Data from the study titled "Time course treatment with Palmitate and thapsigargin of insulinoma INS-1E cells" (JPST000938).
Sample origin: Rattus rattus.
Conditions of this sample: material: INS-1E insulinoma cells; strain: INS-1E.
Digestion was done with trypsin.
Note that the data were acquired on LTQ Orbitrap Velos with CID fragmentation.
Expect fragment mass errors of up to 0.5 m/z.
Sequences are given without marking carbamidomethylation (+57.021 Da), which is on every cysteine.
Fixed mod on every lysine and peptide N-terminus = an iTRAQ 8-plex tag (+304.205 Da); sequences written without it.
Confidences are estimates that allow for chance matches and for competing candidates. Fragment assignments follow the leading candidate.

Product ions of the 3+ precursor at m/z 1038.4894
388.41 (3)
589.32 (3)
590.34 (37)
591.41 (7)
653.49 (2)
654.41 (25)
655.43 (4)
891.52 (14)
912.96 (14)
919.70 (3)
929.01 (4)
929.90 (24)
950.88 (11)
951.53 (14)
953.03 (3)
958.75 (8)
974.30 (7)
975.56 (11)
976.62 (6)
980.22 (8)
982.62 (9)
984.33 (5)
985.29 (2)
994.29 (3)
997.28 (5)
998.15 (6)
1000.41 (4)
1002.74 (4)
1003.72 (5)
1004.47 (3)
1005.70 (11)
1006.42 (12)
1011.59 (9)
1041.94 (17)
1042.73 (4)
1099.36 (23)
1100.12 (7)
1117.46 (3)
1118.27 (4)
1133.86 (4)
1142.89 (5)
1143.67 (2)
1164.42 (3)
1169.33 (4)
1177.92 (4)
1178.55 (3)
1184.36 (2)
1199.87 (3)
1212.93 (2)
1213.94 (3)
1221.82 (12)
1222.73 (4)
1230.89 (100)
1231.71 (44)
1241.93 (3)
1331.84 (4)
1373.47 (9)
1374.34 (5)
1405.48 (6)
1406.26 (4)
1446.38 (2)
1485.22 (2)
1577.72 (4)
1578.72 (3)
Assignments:
b3 654.41
b3 iso1 655.43
b22+++ 950.88
b23+++ 980.22
y22-H2O++ or b8 1221.82
y22++ 1230.89
y24++ 1331.84
y14 1577.72
y14 iso1 1578.72
Ranking:
1. M(+15.99)SDPERGQTTLPFRPVTQEEDDSAS (0.90)
Mods: oxidation on M1
Formula: C122[13C]7H205N36[15N]O50S
Theoretical neutral mass: 3112.4562 Da
Precursor error: -3.2 ppm
Matched intensity: 29%
Cleavages seen: 5 of 24
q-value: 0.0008
Neutral mass: 3112.446 Da
Residues whose order the peaks leave open: S2-D3, P4-L11, P12-D22, A24-S25